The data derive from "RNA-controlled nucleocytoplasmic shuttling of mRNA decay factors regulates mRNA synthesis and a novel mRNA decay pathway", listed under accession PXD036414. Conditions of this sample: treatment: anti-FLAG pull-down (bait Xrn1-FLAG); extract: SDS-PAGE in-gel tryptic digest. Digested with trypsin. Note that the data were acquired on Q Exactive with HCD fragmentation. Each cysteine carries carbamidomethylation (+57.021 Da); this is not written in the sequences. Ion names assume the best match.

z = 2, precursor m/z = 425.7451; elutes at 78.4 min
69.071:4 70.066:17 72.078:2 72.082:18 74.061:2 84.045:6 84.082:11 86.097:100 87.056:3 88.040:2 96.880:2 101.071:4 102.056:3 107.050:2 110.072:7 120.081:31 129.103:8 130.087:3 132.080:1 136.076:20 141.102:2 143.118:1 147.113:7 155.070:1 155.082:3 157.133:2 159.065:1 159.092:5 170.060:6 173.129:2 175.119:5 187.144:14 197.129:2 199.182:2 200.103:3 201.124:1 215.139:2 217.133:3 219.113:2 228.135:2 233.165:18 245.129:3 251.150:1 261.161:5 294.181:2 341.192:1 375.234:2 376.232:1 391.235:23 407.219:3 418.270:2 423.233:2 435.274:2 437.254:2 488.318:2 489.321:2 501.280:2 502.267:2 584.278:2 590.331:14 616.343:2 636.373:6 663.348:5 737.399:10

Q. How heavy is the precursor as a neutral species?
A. 849.476 Da [(m/z − 1.00728) × 2].

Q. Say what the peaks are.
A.
ion	m/z
y1	147.113
y2	294.181
y3	391.235
y5	590.331
y6	737.399
b2	261.161
y1-H2O	129.103
y1-NH3	130.087
y4-H2O	501.280
y4-NH3	502.267
a2	233.165
int(AQ)	200.103
int(PF-CO)	217.133
int(FA)	219.113
int(PF)	245.129
imm(P)	70.066
imm(Q-NH3)	84.045
imm(K-NH3)	84.082
imm(L/I)	86.097
imm(Q)	101.071
imm(F)	120.081

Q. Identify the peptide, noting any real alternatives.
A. IFAQPFK, strong

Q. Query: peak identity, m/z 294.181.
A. m/z 294.181 corresponds to y2, i.e. the last 2 residues (FK), charge 1+.